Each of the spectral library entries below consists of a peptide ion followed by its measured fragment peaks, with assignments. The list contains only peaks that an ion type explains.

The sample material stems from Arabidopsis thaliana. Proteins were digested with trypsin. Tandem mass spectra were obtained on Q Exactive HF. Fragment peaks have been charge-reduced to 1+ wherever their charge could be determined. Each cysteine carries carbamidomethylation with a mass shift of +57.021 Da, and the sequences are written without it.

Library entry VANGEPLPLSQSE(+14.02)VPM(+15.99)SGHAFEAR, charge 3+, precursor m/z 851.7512
[
175.119/34 [y1]
183.149/75 [PL-CO internal]
211.144/81 [PL internal]
246.156/60 [y2]
285.155/50 [b3]
298.176/26 [PLS internal]
301.115/107 [NGE internal]
342.177/48 [b4]
372.151/61 [ANGE internal]
375.200/27 [y3]
443.225/49 [a5]
453.211/26 [b5-H2O]
454.193/91 [b5-NH3]
471.220/109 [b5]
522.266/37 [y4]
593.306/34 [y5]
656.322/28 [PLSQSE(+14.02) internal]
664.326/42 [b7-NH3]
681.357/40 [b7]
787.392/25 [y7]
874.420/42 [y8]
927.939/33 [y17-H2O^2+]
928.448/49 [y17-H2O^2+ iso1]
1021.453/24 [y9]
1054.505/221 [y10-CH4SO]
1118.505/827 [y10]
1217.573/66 [y11]
1360.624/36 [y12]
1447.663/111 [y13]
1662.750/97 [y15]
1808.891/168 [y17-CH4SO]
1872.889/1000 [y17]
1985.971/49 [y18]
2019.026/157 [y19-CH4SO]
2083.027/735 [y19]
]
Confidence in the match: probable